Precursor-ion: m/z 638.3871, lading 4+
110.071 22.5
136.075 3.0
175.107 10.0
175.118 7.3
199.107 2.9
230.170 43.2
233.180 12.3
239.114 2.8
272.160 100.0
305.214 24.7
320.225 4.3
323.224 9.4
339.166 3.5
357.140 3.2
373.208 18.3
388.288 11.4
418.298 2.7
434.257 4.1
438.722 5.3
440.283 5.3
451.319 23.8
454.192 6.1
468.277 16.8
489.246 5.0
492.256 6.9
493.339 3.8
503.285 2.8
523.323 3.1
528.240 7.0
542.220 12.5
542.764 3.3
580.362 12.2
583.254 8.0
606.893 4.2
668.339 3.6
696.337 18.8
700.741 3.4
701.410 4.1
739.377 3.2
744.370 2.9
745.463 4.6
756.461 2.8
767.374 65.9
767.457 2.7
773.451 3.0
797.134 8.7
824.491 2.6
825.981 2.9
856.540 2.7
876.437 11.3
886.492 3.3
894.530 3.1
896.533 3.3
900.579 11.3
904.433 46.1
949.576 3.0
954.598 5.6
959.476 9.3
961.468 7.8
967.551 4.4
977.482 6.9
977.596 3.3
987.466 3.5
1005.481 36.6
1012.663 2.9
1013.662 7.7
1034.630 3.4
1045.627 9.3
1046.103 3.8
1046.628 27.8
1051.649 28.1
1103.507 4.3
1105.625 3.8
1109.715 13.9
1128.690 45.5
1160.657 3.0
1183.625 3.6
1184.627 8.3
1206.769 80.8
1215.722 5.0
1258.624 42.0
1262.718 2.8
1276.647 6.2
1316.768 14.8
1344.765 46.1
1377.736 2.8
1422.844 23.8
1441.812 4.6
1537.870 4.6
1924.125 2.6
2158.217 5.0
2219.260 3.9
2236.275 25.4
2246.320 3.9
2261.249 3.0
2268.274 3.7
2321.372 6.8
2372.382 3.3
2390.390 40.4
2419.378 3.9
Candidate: [+304.2071]-YK[+304.2071]LN[+0.9840]SEPPK[+304.2071]EK[+304.2071]
Certainty: near certain, 99%
Modified residues: a TMTpro tag on the N-terminus, a TMTpro tag on K2, deamidation on N4, a TMTpro tag on K9 and a TMTpro tag on K11
Formula: C92[13C]28H196N18[15N]8O32
Error: -0.7 ppm
Matched intensity: 30%
Neutral mass: 2549.519 Da
Order not shown by the fragments: none
Ions assigned: 136.075 = immonium Y; 305.214 = intact tag; 440.283 = a1; 451.319 = y1; 468.277 = b1; 580.362 = y2; 700.741 = b10^3+; 756.461 = int EPPK[+304.2071]; 825.981 = y9^2+; 900.579 = b2; 1012.663 = y3; 1013.662 = b3; 1109.715 = y4; 1128.690 = b4; 1206.769 = y5; 1215.722 = b5; 1316.768 = a6; 1344.765 = b6; 1422.844 = y7; 1441.812 = b7; 1537.870 = y8

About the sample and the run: Origin (species): Mus musculus. Sample details: strain: C57BL/6J; genotype: wild type; mixed in run: ages 6, 15, 24 and 30 months. Proteins were digested with trypsin. Mass spectrometer: Orbitrap Fusion Lumos.